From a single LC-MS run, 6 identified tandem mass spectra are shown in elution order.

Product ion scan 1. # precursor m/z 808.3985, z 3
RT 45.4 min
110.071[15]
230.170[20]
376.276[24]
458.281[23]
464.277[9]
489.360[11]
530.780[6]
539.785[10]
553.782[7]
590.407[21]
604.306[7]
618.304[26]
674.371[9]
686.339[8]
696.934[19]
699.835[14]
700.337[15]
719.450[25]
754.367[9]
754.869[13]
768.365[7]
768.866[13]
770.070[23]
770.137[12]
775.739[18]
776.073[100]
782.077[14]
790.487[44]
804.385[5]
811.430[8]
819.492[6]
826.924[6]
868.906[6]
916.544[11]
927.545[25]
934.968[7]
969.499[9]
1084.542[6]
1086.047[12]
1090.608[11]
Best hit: (tmt)-LN(deam)FS(ph)HGTHEYHAETIK(tmt) - 90%
Peaks accounted for: y5 at 790.487 | b9-H3PO4++ at 618.304 | y4 at 719.450 | y6 at 927.545 | y1 at 376.276 | b2 at 458.281 | y3 at 590.407 | cleaved tag at 230.170 | precursor-H3PO4+++ at 775.739 | imm H at 110.071 | b10-H3PO4++ isotope at 700.337 | b10-H3PO4++ at 699.835 | b11-H3PO4++ isotope at 768.866 | y7 at 1090.608 | y2 at 489.360 | y6++ at 464.277 | b4-H3PO4 at 674.371 | b7-H3PO4 at 969.499 | b5-H3PO4 at 811.430 | b11-H3PO4++ at 768.365 | b8-H3PO4++ at 553.782

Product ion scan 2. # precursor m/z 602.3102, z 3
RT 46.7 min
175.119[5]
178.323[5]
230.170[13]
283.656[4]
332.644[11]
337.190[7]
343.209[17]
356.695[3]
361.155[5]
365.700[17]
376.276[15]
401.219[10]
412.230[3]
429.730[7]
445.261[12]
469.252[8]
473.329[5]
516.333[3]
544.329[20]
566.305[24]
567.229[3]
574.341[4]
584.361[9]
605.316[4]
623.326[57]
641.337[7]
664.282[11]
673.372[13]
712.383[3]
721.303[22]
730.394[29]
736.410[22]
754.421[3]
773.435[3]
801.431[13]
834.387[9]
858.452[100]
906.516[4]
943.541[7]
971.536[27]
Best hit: (tmt)-SGAVQ(deam)GAGLLGPGS(ph)PAR - 90%
Peaks accounted for: b8 at 858.452 | y7-H3PO4 at 623.326 | b6 at 730.394 | b9 at 971.536 | y6-H3PO4 at 566.305 | y8-H3PO4 at 736.410 | y7 at 721.303 | b4 at 544.329 | y3 at 343.209 | b7 at 801.431 | cleaved tag at 230.170 | b5 at 673.372 | b3 at 445.261 | y6 at 664.282 | y6++ at 332.644 | y8 at 834.387 | y5-H3PO4 at 469.252 | a9 at 943.541 | y7++ at 361.155 | y1 at 175.119 | y10-H3PO4 at 906.516 | y6-H3PO4++ at 283.656 | b6-H2O at 712.383 | a7 at 773.435 | y5 at 567.229 | y4-H3PO4 at 412.230 | a4 at 516.333

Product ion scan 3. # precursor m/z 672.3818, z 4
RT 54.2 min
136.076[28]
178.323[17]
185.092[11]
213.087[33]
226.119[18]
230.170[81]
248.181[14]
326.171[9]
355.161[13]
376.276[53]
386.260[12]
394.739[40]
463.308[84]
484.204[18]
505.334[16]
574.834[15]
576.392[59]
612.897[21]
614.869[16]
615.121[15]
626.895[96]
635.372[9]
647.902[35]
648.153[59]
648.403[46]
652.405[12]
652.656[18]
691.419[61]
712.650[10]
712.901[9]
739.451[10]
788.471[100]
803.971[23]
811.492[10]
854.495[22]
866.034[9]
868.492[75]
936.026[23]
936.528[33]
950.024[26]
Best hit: FK(tmt)LNYK(tmt)PQEEYPDLSK(tmt) - 99%
Peaks accounted for: y5 at 788.471 | b6++ at 626.895 | y2 at 463.308 | cleaved tag at 230.170 | b10++ at 868.492 | y4 at 691.419 | y3 at 576.392 | y1 at 376.276 | y5++ at 394.739 | int(PD) at 213.087 | imm Y at 136.076 | b11++ at 950.024 | b9++ at 803.971 | int(PQEE) at 484.204 | int(PQ) at 226.119 | b2 at 505.334 | int(PQE) at 355.161 | int(PD-CO) at 185.092 | b8++ at 739.451 | int(PDL) at 326.171 | int(NYK(tmt)) at 635.372

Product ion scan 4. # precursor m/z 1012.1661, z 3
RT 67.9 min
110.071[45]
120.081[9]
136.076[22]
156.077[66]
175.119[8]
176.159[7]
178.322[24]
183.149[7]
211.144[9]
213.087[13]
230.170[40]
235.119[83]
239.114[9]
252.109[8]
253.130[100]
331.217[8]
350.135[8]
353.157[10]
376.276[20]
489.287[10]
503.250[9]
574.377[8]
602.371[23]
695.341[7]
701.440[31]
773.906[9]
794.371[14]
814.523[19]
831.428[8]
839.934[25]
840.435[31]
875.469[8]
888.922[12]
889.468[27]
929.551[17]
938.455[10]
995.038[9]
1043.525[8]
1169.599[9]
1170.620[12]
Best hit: (tmt)-TTGIVLDS(ph)GDGVTHNVPIYEGYALPH - 85% or (tmt)-TTGIVLDSGDGVT(ph)HNVPIYEGYALPH - 5%
The doubt is over which residue is modified.
Peaks accounted for for the first candidate: y2 at 253.130 | y2-H2O at 235.119 | y1 at 156.077 | imm H at 110.071 | cleaved tag at 230.170 | b15-H3PO4++ isotope at 840.435 | b5 at 701.440 | b16-H3PO4++ at 889.468 | b15-H3PO4++ at 839.934 | b4 at 602.371 | imm Y at 136.076 | b6 at 814.523 | b7 at 929.551 | b10-H3PO4 at 1170.620 | b15++ at 888.922 | b3 at 489.287 | b16++ at 938.455 | int(THN) at 353.157 | int(PI) at 211.144 | int(TH) at 239.114 | int(PIYE) at 503.250 | b1 at 331.217 | a4 at 574.377 | int(HN) at 252.109 | b18++ at 1043.525 | int(YEG) at 350.135 | int(PI-CO) at 183.149

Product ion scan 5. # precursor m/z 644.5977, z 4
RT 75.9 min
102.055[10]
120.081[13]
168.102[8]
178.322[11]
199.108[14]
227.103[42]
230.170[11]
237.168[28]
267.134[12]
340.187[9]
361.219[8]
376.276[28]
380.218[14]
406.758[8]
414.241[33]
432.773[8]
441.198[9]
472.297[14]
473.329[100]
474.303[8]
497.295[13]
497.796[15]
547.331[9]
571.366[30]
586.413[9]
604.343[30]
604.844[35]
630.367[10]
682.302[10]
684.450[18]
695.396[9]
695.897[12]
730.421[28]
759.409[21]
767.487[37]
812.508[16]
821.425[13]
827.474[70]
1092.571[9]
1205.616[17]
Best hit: (tmt)-ELVIT(ph)PEVDLSEIPGAQISVR picked at isotope +1 - 90%
Peaks accounted for: y8 at 827.474 | b5-H3PO4 at 767.487 | y8++ at 414.241 | b3 at 571.366 | y7 at 730.421 | b4 at 684.450 | b2 at 472.297 | cleaved tag at 230.170 | imm E at 102.055 | int(PEVD) at 441.198 | int(EIP) at 340.187 | y4 at 474.303 | y3 at 361.219

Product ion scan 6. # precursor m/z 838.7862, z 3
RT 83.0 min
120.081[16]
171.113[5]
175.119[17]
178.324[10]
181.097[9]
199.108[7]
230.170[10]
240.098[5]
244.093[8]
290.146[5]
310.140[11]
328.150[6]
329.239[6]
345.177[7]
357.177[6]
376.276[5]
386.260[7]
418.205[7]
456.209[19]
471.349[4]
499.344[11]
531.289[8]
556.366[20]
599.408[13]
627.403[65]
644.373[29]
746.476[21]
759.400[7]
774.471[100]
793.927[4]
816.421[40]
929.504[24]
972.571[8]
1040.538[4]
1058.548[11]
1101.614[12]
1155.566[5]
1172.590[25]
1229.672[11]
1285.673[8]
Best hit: (tmt)-VGIGAFPTEQINEIGDLLQN(deam)R - 95%
Peaks accounted for: b6 at 774.471 | b5 at 627.403 | y7 at 816.421 | y5 at 644.373 | y10 at 1172.590 | y8 at 929.504 | a6 at 746.476 | b4 at 556.366 | int(PTEQ) at 456.209 | y1 at 175.119 | imm F at 120.081 | a5 at 599.408 | b9 at 1101.614 | b10 at 1229.672 | int(PTE-H2O) at 310.140 | b3 at 499.344 | y9 at 1058.548 | cleaved tag at 230.170 | int(PT-H2O) at 181.097 | y4 at 531.289 | b8 at 972.571 | int(NE) at 244.093 | y11 at 1285.673 | y3 at 418.205 | y6 at 759.400 | int(PT) at 199.108 | b2 at 386.260 | int(INE) at 357.177 | b1 at 329.239 | int(PTE) at 328.150 | y2 at 290.146 | y10-NH3 at 1155.566 | int(GI) at 171.113 | a3 at 471.349 | y9-H2O at 1040.538

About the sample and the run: This sample is of Mus musculus origin. The study asks how the natural compound Corylin delays aging in mice, using proteome, phosphoproteome and lysine acetylome profiling of quadriceps, kidney and liver from male and female mice. Young, aged, and aged Corylin-treated mice are compared, with samples multiplexed by TMT 10-plex labeling alongside a pooled reference channel. These runs are the phosphoproteome part. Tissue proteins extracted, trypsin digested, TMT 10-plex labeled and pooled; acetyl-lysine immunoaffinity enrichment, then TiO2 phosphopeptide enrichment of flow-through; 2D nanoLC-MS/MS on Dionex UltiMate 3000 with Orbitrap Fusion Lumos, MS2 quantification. Conditions of this sample: strain: C57BL/6J; material: quadriceps muscle; extract: TiO2 phosphopeptide enrichment (acetyl-lysine flow-through); sex: male; mixed groups: young, aged, aged + Corylin, pooled reference. Protease used: trypsin. The instrument used was Orbitrap Fusion Lumos.